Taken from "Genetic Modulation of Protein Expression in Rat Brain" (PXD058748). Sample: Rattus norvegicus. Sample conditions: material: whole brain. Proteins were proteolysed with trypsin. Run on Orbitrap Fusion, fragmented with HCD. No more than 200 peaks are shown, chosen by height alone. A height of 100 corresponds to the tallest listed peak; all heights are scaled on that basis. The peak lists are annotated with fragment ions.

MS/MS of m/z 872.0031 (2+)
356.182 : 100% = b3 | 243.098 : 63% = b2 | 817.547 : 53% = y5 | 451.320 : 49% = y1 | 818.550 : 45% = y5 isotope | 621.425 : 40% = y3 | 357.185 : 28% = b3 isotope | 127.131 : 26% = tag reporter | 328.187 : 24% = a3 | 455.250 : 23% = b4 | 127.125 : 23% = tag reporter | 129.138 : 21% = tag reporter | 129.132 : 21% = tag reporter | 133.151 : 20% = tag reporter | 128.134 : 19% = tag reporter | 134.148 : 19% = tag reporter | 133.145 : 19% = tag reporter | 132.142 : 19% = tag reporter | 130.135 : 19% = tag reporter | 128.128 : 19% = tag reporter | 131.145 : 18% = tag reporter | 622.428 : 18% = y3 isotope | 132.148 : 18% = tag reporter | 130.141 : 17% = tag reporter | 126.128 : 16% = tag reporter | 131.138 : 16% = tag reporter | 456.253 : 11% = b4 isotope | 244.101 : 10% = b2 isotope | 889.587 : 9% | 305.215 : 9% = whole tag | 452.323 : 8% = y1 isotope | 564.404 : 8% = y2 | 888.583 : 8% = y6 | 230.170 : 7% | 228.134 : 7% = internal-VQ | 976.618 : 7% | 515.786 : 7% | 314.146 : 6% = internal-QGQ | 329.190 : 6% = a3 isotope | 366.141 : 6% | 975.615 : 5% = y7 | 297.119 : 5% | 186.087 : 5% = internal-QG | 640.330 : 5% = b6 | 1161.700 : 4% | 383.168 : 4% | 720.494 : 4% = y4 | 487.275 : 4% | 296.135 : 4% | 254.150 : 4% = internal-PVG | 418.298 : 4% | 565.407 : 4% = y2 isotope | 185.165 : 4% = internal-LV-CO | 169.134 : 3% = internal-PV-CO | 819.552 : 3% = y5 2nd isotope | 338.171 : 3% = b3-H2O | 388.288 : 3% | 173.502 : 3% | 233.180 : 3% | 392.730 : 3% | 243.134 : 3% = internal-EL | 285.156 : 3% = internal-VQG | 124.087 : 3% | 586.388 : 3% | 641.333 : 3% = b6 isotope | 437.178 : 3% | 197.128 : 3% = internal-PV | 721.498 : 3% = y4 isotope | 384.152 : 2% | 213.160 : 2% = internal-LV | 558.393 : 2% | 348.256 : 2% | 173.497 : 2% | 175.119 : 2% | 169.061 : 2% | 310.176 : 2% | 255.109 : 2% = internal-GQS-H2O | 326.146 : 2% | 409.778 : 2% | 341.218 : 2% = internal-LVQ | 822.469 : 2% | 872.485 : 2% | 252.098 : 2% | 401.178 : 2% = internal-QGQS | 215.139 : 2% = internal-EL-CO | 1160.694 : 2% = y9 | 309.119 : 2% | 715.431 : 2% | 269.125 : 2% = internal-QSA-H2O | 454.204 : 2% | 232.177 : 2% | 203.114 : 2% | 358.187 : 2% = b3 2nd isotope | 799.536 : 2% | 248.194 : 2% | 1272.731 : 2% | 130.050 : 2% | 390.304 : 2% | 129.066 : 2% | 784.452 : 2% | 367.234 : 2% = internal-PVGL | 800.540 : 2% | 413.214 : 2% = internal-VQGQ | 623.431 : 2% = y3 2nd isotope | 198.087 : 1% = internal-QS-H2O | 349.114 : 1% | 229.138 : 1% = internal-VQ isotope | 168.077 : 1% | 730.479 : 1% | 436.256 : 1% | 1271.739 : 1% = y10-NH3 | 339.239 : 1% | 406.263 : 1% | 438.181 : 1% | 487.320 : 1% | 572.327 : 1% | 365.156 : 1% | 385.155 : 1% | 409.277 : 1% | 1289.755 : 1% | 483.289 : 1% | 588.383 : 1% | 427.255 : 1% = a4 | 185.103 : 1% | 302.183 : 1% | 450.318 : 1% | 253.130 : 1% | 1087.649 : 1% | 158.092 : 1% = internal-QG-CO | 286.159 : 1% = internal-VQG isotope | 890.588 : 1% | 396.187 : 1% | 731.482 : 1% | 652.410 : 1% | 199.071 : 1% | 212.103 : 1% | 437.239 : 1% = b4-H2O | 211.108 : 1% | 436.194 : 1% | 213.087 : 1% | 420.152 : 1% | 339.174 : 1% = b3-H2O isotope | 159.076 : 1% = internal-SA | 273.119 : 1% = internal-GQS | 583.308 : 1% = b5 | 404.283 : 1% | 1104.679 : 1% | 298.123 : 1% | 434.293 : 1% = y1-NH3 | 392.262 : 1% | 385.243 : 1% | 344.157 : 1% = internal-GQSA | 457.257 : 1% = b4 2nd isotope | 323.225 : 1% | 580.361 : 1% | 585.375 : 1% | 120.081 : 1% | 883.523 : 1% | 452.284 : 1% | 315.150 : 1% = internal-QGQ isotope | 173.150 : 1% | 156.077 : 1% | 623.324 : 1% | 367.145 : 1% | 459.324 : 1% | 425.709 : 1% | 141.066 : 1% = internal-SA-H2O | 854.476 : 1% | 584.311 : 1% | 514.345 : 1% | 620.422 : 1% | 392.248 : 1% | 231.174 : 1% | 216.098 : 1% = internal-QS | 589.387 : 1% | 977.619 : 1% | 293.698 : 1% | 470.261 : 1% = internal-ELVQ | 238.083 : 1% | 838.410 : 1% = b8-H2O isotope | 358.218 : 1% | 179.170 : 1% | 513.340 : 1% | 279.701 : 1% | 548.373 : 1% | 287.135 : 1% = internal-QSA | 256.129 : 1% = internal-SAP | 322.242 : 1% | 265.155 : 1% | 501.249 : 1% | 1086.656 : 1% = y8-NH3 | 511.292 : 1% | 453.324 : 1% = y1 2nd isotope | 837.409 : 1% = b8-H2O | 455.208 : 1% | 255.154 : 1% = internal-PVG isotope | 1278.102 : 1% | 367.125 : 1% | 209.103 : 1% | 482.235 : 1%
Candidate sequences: {"(+42.01)-AELVQGQSAPVGLK(+304.21)": 0.99}
Mods: acetylation on the N-terminus and a TMTpro tag on K14 | Elemental formula: C71[13C]7H132N18[15N]2O24 | Theoretical neutral mass: 1741.9899 Da | Error: +1.0 ppm | Share of listed intensity explained: 82% | Source protein: Far upstream element binding protein 3 (Fubp3, G3V829) | Species: Rattus norvegicus